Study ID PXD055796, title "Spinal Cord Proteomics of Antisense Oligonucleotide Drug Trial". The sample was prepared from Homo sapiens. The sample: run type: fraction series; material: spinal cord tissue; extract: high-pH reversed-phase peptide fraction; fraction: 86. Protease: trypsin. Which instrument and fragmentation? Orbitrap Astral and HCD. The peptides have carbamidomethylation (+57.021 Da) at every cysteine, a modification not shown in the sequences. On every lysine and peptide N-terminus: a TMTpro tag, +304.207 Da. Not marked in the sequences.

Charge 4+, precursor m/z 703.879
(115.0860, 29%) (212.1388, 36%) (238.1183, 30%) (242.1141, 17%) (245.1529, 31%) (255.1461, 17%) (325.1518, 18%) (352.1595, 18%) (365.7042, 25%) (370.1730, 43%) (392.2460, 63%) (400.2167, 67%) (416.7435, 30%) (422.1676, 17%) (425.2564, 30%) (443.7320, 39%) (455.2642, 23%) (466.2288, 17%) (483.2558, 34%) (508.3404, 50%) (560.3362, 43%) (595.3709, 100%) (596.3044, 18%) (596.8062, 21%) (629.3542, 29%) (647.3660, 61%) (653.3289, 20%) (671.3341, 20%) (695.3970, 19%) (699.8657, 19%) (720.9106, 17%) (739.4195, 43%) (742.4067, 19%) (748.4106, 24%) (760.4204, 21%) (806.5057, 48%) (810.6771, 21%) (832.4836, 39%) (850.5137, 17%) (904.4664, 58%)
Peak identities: int(PGS) (242.11), int(PR(cit)) (255.15), int(NGTP) (370.17), b1 (392.25), y5-NH3²⁺ (416.74), y5²⁺ (425.26), int(PGSQL) (483.26), y2 (508.34), b3 (560.34), y3 (595.37), b4-H2O (629.35), b4 (647.37), b5 (748.41), y12²⁺ (760.42), y5-NH3 (832.48), b7-H2O (904.47)
Best candidate: SPASTSSVNGTPGSQLSTPR(cit)SGK
Posterior probability: 40%